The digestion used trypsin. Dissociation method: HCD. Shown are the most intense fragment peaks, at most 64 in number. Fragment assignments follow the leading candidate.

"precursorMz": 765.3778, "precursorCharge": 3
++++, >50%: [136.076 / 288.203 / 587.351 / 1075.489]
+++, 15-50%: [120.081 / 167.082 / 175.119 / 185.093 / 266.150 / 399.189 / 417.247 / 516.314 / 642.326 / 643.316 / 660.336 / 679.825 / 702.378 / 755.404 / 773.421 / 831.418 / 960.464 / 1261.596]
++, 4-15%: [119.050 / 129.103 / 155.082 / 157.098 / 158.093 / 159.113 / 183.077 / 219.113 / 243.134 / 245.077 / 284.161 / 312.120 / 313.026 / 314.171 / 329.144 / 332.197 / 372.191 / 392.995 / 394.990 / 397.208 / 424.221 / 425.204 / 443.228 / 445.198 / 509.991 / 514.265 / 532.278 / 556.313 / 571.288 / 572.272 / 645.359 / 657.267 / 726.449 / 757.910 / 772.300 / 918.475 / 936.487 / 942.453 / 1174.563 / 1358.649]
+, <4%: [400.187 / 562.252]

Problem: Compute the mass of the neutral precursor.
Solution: Applying (m/z − 1.00728) × 3 yields 2293.112 Da.

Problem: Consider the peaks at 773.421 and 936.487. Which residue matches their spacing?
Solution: They sit 163.066 apart, and that matches tyrosine (Y) (residue mass 163.063).

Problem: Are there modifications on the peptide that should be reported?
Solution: No, none to report.

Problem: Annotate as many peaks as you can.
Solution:
120.081: immonium F
136.076: immonium Y
157.098: int PS-CO
158.093: y1-NH3
167.082: int PS-H2O
175.119: y1
183.077: b2-NH3
185.093: int PS
219.113: int FA
243.134: int EL
245.077: int DE
266.150: int PSV-H2O
284.161: int PSV
288.203: y2
312.120: b3-NH3
314.171: int AEL
329.144: b3
332.197: int LFA
399.189: int PSVD
417.247: y3
424.221: b4-H2O
425.204: b4-NH3
516.314: y4
571.288: b5-H2O
572.272: b5-NH3
587.351: y5
642.326: b6-H2O
643.316: b6-NH3
660.336: b6
679.825: y12++
702.378: y6
755.404: b7-H2O
773.421: b7
831.418: y7
918.475: b8-H2O
936.487: b8
942.453: y8-H2O
960.464: y8
1075.489: y9
1174.563: y10
1261.596: y11
1358.649: y12

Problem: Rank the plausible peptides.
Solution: QAELFALYPSVDEEDAVEIR
Reliability: 0.99